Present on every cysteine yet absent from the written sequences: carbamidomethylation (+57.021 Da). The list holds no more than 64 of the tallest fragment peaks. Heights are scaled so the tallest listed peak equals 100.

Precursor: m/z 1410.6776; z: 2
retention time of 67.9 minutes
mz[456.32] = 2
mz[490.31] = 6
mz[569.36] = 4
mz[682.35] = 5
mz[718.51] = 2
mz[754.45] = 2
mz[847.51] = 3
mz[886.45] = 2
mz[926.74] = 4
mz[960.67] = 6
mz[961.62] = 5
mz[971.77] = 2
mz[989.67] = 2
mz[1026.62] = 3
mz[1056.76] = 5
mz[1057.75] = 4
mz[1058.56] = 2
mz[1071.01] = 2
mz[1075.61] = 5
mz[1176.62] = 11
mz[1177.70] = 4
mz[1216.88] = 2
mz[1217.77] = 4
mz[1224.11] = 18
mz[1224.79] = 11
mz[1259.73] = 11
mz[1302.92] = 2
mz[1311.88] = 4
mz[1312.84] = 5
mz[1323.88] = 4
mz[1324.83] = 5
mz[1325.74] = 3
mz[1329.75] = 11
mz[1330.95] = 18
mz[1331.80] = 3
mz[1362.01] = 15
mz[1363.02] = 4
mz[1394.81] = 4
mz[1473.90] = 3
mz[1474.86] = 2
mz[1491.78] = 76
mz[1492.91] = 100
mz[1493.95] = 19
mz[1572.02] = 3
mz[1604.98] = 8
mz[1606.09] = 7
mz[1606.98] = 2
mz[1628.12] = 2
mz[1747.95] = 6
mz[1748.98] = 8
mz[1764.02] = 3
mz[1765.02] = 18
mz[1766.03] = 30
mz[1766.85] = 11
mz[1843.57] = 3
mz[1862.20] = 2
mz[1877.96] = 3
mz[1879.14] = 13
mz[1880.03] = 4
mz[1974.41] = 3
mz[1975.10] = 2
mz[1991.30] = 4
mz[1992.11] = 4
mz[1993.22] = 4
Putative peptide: GFVAPSGVDLICIPAFTDIQ[+0.9840]IDGEER (confidence 95%)
Modifications: deamidation on Q20 | Formula: C125H194N30O42S | Error: -10.0 ppm | Matched intensity: 35% | Backbone bonds with an ion: 11 of 25 | Order taken from the database: G1-L10, A15-F16, I21-D22, G23-R26
Interpreted peaks:
1491.78 → y13
1765.02 → y15
1329.75 → b13
1176.62 → y10
1604.98 → y14
1748.98 → y15-NH3 M+1
1606.09 → y14 M+1
1747.95 → y15-NH3
960.67 → y8
490.31 → y4
1056.76 → b11
1075.61 → y9
1177.70 → y10 M+1
1311.88 → b13-H2O
1394.81 → y12
847.51 → y7
1877.96 → y16
1473.90 → y13-H2O
718.51 → y6

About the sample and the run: The analysed material came from Bacillus subtilis subsp. subtilis str. 168. Experimental condition: strain: 168 trp+; material: cells (intracellular proteins); extract: Arg-C digest; method: LTQ Orbitrap Elite, CID. The spectra were recorded with CID fragmentation. Low-resolution MS/MS; allow 0.5 m/z on fragment masses.